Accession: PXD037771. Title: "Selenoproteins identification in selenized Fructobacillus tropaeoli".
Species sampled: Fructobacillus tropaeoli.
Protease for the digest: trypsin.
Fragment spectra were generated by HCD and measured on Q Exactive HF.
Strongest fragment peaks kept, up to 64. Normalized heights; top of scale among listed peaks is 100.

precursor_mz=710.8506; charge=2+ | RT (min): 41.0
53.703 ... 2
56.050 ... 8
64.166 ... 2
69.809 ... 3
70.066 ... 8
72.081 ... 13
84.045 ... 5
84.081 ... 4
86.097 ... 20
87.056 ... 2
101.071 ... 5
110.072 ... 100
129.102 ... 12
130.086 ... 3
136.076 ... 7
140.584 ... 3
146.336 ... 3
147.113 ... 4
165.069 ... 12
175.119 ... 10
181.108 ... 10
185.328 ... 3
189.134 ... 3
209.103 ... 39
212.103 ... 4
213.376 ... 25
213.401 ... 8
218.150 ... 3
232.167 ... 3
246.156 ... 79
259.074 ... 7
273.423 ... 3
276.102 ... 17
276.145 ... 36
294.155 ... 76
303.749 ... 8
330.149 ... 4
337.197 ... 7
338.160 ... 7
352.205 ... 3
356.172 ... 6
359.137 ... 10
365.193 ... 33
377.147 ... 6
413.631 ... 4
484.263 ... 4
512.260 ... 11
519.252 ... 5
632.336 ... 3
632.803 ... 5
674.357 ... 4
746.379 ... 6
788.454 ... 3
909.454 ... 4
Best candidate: GVHAFYNLSADAR
Reliability: firm
Chemical formula: C63H93N19O19
Calculated mass: 1419.6895 Da
Precursor error: -2.0 ppm
Bond coverage: 9 of 12
Protein's organism: Fructobacillus tropaeoli
Neutral mass: 1419.687 Da
Peak labels: 72.081 = imm. V, 86.097 = imm. L/I, 87.056 = imm. N, 110.072 = imm. H, 129.102 = a2, 136.076 = imm. Y, 175.119 = y1, 181.108 = int. HA-CO, 209.103 = int. HA, 246.156 = y2, 276.145 = b3-H2O, 294.155 = b3, 337.197 = a4, 356.172 = int. HAF, 365.193 = b4, 484.263 = a5, 512.260 = b5, 519.252 = y5, 632.336 = y6, 632.803 = y11²⁺, 746.379 = y7